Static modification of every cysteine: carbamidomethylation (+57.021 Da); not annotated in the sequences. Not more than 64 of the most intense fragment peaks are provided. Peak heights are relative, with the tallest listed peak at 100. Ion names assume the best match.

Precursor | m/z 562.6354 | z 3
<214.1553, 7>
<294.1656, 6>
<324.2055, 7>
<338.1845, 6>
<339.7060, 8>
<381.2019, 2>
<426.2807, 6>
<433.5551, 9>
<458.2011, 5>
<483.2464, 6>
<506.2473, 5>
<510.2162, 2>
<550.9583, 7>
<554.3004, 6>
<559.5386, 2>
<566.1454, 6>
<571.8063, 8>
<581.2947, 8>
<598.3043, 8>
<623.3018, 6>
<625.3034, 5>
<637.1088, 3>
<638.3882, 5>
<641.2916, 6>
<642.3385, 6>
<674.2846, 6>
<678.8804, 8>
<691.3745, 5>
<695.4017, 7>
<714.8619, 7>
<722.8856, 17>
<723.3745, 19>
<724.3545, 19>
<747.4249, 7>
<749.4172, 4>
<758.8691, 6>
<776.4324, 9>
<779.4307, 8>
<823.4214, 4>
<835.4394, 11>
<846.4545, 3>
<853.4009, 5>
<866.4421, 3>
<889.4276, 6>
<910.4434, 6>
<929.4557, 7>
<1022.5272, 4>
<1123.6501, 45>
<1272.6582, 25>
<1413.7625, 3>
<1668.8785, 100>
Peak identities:
y4 623.3018
y5 724.3545
y6 823.4214
y8 1022.5272
y10 1272.6582
y12 2+ 722.8856
y13 2+ 779.4307
y13-CH4SO 2+ 747.4249
b8-NH3 846.4545
b11-NH3 2+ 581.2947
a2 214.1553
Candidate peptides: {"QIATLHAQVTDM[Oxidation]K[hydroxyisobutyryl]K": "75%", "QIATLHAQVTDM[Oxidation]KK[hydroxyisobutyryl]": "10%"}
The peaks do not settle the modification site.
Source protein: Myosin-9 (Myh9, Q8VDD5) | Organism: Mus musculus | Precursor neutral mass: 1684.884 Da

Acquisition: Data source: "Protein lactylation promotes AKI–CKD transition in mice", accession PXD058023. Sample origin: Mus musculus. The sample: material: kidney. Proteins were cut into peptides with trypsin. The instrument was timsTOF Pro. Fragment m/z values are singly charged equivalents where a charge could be assigned, and as recorded otherwise.